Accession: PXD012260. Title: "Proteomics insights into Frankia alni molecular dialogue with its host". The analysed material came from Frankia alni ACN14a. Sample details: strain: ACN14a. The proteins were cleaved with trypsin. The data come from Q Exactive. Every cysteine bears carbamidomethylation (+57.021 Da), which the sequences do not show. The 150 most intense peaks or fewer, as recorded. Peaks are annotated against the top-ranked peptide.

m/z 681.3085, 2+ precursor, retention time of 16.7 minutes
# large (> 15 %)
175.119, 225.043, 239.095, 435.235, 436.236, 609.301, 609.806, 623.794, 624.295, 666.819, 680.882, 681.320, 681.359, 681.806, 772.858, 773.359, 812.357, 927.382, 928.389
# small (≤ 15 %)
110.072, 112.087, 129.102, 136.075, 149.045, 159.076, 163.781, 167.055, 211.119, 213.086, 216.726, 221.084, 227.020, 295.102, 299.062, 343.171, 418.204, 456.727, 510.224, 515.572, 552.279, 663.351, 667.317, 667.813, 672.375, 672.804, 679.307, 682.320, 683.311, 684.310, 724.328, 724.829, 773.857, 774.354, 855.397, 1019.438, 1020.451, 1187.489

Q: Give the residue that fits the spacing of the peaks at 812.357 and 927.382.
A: For a gap of 115.025, the match is aspartate (D), with residue mass 115.027.

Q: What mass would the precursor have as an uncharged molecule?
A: Result 1360.602 Da; calc: (m/z − 1.00728) × 2.

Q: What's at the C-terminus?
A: That is arginine (R).

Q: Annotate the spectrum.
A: 112.087 R-NH3 immonium; 136.075 Y immonium; 159.076 a2; 175.119 y1; 213.086 int. DP; 343.171 b3; 418.204 y3-NH3; 435.235 y3; 436.236 y3+i; 510.224 y9(2+); 623.794 y11(2+); 624.295 y11(2+)+i; 672.804 parent-NH3(2+); 679.307 y5; 683.311 b7; 684.310 b7+i; 812.357 b8; 927.382 b9; 928.389 b9+i; 1019.438 y9; 1187.489 b11

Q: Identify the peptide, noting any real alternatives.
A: DARPAGDEDPYR (0.99)

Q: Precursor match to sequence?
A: The error is +1.2 ppm relative to the theoretical m/z of 681.3077.

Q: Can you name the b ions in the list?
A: b3, b7, b8, b9 and b11.

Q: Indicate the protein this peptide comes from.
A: Ribosome-binding factor A (rbfA, Q0RDS6), residues 125 to 136.

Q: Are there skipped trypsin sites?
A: Zero.